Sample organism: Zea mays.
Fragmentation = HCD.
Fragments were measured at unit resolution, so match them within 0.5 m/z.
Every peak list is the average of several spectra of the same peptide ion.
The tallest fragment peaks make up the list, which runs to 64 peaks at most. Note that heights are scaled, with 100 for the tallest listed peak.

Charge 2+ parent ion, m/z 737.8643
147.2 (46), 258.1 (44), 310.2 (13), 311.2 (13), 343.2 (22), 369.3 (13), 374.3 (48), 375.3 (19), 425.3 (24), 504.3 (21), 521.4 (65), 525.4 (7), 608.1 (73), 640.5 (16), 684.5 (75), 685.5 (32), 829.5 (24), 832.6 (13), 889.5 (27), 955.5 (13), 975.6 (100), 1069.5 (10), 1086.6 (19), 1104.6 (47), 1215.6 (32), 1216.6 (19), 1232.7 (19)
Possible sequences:
1. LEQESGFYFNIK: 0.99
Chemical formula: C69H99N15O21; Matched intensity: 72%; Residues the ladder does not order: L1-E2, S5-F7
Peak assignments:
  147.2 y1
  343.2 a3
  374.3 y3
  504.3 y4-17
  521.4 y4
  608.1 y10-18^2+
  684.5 y5
  685.5 y5 M+1
  975.6 y8
  1086.6 y9-18
  1104.6 y9
  1215.6 b10
  1216.6 b10 M+1
  1232.7 y10